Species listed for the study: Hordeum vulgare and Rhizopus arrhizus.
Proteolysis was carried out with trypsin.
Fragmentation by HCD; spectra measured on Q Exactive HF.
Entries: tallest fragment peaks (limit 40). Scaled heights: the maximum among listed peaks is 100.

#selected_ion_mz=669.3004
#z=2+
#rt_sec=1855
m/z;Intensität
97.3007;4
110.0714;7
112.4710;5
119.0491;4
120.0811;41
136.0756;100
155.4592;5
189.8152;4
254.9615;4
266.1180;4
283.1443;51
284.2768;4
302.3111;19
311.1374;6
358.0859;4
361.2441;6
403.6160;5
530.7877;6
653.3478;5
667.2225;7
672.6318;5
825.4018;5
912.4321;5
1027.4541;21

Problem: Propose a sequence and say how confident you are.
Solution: YFDSGDYELTK (almost certain, 99%)

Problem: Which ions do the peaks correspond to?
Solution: 136.0756 [imm Y], 283.1443 [a(2)], 120.0811 [imm F], 1027.4541 [y(9)], 361.2441 [y(3)], 311.1374 [b(2)], 825.4018 [y(7)], 653.3478 [y(5)], 912.4321 [y(8)]

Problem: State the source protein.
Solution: mRNA stability protein (G6F51_011896, A0A9P6XY85, Rhizopus oryzae), residues 44 to 54.